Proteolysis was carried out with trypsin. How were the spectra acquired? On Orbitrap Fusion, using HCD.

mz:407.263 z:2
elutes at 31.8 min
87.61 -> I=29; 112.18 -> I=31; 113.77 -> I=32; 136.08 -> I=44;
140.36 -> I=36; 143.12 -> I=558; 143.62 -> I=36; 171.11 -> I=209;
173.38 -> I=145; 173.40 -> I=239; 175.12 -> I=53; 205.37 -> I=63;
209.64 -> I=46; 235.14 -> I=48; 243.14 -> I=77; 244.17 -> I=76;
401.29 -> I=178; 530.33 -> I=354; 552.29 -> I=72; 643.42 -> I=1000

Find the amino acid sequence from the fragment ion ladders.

With a charge of 2+, the precursor at m/z 407.263 amounts to 812.511 Da as a neutral molecule.

y series, read from the C-terminus, beginning at water plus a proton (19.018):
y1 175.12: +156.10 = R
y3 401.29: +226.17 = a gap consistent with L/I + L/I
y4 530.33: +129.04 = E
y5 643.42: +113.09 = L/I
Step from the final y ion to the whole peptide (MH+): 170.10 = a gap, perhaps A + V, or G + L/I

What the steps support is [170.10]LE[226.17]R; they leave the rest open. Any L could be I.

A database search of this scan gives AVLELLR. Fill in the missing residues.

The gap of 170.10 is AV, calculated 170.106.
The gap of 226.17 is LL, calculated 226.168.
Calculated mass 812.512 Da; observed 812.511 Da.

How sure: confident, 99%
Assignments:
m/z 643.42: y5
m/z 143.12: a2
m/z 530.33: y4
m/z 171.11: b2
m/z 401.29: y3
m/z 243.14: internal LE
m/z 175.12: y1